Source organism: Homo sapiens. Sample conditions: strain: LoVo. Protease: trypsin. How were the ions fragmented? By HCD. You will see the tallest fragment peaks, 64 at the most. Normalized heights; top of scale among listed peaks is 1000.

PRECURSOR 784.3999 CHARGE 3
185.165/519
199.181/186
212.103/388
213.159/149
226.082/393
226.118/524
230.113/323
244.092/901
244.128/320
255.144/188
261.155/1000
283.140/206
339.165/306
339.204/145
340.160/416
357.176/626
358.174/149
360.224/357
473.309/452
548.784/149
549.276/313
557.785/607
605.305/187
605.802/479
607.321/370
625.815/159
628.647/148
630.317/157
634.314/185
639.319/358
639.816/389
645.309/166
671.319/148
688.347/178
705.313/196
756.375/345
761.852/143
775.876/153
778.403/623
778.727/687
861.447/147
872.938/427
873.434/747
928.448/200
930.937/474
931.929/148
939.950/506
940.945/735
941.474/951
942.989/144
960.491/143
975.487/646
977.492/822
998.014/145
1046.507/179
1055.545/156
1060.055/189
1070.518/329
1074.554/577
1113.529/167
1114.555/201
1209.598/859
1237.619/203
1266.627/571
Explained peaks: int(LV-CO) at 185.165, int(LV) at 213.159, b2-H2O at 226.082, b2 at 244.092, y2-NH3 at 244.128, y2 at 261.155, b3-H2O at 339.165, b3 at 357.176, y3 at 360.224, y4 at 473.309, b10-H2O^2 at 548.784, b10-NH3^2 at 549.276, b10^2 at 557.785, b5 at 607.321, b11-H2O^2 at 630.317, b11^2 at 639.319, b11^2 M+1 at 639.816, prec-H2O^3 at 778.403, prec-NH3^3 at 778.727, y7 at 861.447, y15^2 at 872.938, b15-H2O^2 at 873.434, b16-H2O^2 at 930.937, b16^2 at 939.950, y16^2 at 941.474, b9-NH3 at 960.491, y8 at 975.487, b9 at 977.492, y17^2 at 998.014, y9 at 1074.554, b10 at 1114.555, y10 at 1237.619
Hits:
#1 ENLLHGALEHYVNC(cam)LDLVNK, probability 99%
Modifications: carbamidomethylation on C14 | Precursor error: +1.7 ppm | Intensity explained: 63% | Bonds covered: 12 of 19 | Species: Homo sapiens | Observed mass: 2350.178 Da | Order not shown by the fragments: E1-N2, G6-E9, C14-D16, N19-K20
Probable second peptide in the scan: AGTAGPGDALYAMLMK (2+, m/z 783.89): b3 at 230.113, b5 at 358.174, y6 at 756.375, y11 at 1209.598, y12 at 1266.627